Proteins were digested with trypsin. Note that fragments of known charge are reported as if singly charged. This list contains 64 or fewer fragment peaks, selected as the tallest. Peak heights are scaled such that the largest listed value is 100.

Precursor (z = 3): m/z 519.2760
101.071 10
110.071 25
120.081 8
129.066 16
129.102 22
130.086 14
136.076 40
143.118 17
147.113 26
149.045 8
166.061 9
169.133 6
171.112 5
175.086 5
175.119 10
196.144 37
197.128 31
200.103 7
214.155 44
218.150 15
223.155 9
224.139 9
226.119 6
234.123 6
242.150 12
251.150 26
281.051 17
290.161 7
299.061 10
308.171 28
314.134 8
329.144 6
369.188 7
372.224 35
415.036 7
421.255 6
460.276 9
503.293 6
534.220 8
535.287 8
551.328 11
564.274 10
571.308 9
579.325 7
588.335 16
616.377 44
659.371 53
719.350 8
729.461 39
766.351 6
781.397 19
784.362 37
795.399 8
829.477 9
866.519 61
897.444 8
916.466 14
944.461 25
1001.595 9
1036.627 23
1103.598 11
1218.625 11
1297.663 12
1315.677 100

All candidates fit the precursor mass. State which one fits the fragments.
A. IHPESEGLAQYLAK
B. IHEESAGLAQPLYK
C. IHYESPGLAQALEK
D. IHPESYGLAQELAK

D, which is IHPESYGLAQELAK. Matched fragment ions of the b and y series: 4 for A, 2 for B, 8 for C and 10 for D.

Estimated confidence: 0.99
Fragment ions: {"659.371": "y6", "136.076": "immonium Y", "784.362": "b7", "147.113": "y1", "251.150": "b2", "110.071": "immonium H", "129.102": "y1-H2O", "588.335": "y5", "218.150": "y2", "130.086": "y1-NH3", "242.150": "internal GLA", "564.274": "b5", "101.071": "immonium Q", "829.477": "y8", "571.308": "y5-NH3", "460.276": "y4", "223.155": "a2", "897.444": "b8", "534.220": "internal PESYG", "314.134": "internal PES", "329.144": "internal AQE", "766.351": "b7-H2O"}